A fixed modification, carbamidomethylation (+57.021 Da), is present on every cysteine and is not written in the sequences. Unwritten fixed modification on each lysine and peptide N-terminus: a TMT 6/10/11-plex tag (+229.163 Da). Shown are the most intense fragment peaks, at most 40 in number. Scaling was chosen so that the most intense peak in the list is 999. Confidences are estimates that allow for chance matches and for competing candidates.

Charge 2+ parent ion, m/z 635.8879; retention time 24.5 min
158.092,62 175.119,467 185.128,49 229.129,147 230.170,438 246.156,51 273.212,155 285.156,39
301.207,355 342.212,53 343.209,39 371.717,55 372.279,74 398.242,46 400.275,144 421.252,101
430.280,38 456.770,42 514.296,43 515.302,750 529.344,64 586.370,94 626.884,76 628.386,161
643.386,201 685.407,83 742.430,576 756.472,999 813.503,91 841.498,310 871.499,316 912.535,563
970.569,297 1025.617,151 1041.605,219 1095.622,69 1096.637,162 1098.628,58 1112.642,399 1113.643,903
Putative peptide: AVDIGGVAIAR - very high, 99%
Chemical formula: C53[13C]4H100N15[15N]O16
Theoretical neutral mass: 1269.7608 Da
Mass error: +0.4 ppm
Matched intensity: 76%
Cleavages seen: 10 of 10
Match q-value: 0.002
Observed mass: 1269.761 Da
Termini: one end was not made by the enzyme
Peaks accounted for:
158.092	y1-NH3
175.119	y1
185.128	int AI
229.129	y2-NH3
230.170	whole tag
246.156	y2
273.212	a1
285.156	int GGVA
301.207	b1
342.212	y3-NH3
372.279	a2
400.275	b2
430.280	y4
515.302	b3
529.344	y5
586.370	y6
626.884	parent-H2O++
628.386	b4
643.386	y7
685.407	b5
742.430	b6
756.472	y8
813.503	a7
841.498	b7
871.499	y9
912.535	b8
970.569	y10
1025.617	b9

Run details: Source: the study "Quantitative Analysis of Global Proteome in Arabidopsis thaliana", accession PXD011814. Organism: Arabidopsis thaliana. Experimental condition: material: seedling. Protein digestion was performed with trypsin. Instrument: Q Exactive; fragmentation: HCD.